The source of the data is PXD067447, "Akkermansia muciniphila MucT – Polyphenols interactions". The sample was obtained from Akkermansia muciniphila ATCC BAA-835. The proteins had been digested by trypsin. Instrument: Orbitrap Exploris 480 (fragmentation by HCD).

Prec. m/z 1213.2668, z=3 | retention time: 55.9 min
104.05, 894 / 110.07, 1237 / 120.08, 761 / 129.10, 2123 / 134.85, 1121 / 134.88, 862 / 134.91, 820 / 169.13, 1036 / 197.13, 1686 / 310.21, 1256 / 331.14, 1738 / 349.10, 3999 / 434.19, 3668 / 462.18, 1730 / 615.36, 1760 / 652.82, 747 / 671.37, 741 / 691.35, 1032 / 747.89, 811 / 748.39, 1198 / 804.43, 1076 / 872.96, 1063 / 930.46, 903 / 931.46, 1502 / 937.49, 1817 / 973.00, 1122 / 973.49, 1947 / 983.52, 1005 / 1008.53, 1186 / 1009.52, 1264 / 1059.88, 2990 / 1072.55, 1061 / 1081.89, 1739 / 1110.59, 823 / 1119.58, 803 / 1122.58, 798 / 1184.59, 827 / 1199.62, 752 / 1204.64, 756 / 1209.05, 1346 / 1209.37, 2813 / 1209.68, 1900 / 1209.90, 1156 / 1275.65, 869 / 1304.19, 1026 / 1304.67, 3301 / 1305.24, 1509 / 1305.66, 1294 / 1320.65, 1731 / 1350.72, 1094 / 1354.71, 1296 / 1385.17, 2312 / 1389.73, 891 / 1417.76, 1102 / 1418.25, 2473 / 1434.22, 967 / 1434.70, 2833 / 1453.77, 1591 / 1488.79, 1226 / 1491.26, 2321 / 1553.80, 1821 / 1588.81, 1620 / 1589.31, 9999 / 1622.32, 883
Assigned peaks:
m/z 804.43: y7
m/z 1434.22: y25++
m/z 1588.81: y28++ +PVI
m/z 349.10: b4
m/z 462.18: b5 +I
m/z 129.10: y1-H2O
m/z 931.46: y16-H2O++
m/z 434.19: a5
m/z 104.05: immonium M
m/z 120.08: immonium F
Proposed sequence: MCGGIPVIVETTAENGWKLTAEQFEEAMTPRTK [about even]
Neutral mass: 3636.779 Da